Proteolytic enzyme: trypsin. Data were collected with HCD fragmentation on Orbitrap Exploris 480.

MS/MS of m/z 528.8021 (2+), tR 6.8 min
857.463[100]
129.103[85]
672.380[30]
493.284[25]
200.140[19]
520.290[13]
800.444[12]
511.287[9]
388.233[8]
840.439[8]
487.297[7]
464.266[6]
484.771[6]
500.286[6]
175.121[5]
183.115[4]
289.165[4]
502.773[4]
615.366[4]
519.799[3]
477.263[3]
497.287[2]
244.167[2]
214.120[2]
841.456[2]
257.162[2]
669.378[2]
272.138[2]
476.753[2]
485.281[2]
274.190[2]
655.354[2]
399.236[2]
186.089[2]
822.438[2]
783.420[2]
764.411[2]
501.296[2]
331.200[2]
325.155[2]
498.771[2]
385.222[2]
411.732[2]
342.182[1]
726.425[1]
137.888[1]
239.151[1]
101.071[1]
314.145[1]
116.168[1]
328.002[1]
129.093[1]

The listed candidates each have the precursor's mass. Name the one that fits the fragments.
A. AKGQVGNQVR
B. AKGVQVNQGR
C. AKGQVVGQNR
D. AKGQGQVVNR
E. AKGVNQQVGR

D.

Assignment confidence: confident, 99%
Peak annotations: [(101.071, "Q immonium"), (175.121, "y1+"), (183.115, "b2-NH3+"), (186.089, "int. GQ"), (200.140, "b2+"), (214.120, "int. VN"), (239.151, "b3-H2O+"), (257.162, "b3+"), (272.138, "y2-NH3+"), (289.165, "y2+"), (314.145, "int. QGQ"), (385.222, "b4+"), (388.233, "y3+"), (484.771, "y9-NH3++"), (487.297, "y4+"), (493.284, "y9++"), (519.799, "prec-H2O++"), (520.290, "prec-NH3++"), (615.366, "y5+"), (655.354, "y6-NH3+"), (669.378, "b7+"), (672.380, "y6+"), (783.420, "y7-NH3+"), (800.444, "y7+"), (840.439, "y8-NH3+"), (857.463, "y8+")]